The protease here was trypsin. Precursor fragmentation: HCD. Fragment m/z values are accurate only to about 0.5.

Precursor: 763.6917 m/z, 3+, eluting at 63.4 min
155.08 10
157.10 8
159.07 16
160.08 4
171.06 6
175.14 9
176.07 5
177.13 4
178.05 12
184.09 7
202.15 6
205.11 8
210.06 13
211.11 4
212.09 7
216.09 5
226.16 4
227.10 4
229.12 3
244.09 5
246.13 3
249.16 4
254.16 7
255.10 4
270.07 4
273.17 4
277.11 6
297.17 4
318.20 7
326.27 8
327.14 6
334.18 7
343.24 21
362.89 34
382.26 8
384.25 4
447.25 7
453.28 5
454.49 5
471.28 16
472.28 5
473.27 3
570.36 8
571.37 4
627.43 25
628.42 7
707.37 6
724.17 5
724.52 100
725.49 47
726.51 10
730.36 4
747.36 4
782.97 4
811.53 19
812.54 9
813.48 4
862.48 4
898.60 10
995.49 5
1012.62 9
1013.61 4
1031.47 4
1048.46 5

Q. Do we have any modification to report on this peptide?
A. The answer is no.

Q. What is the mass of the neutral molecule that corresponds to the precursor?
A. Taking the proton mass 1.00728 off the m/z and then multiplying by 3 gives 2288.053 Da.

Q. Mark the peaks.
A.
y1: 175.14
y2: 246.13
y3: 343.24
y4: 471.28
y5: 570.36
y6: 627.43
y7: 724.52
y7++: 362.89
y8: 811.53
y9: 898.60
y10: 1012.62
b2: 171.06
b3: 318.20
b4: 447.25
b6: 747.36
b9: 1048.46
y3-NH3: 326.27
y4-H2O: 453.28
b6-NH3: 730.36
b9-NH3: 1031.47
immonium W: 159.07
y4 M+1: 472.28
y6 M+1: 628.42
y7 M+1: 725.49
y8 M+1: 812.54

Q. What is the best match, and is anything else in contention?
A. IGFEWNEDGAGTNSSPGVQPAR
How sure: almost certain, 99%
Alternative assignments: none

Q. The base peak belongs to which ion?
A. m/z 724.52 is assigned as y7, that is, the last 7 residues (PGVQPAR), charge 1+.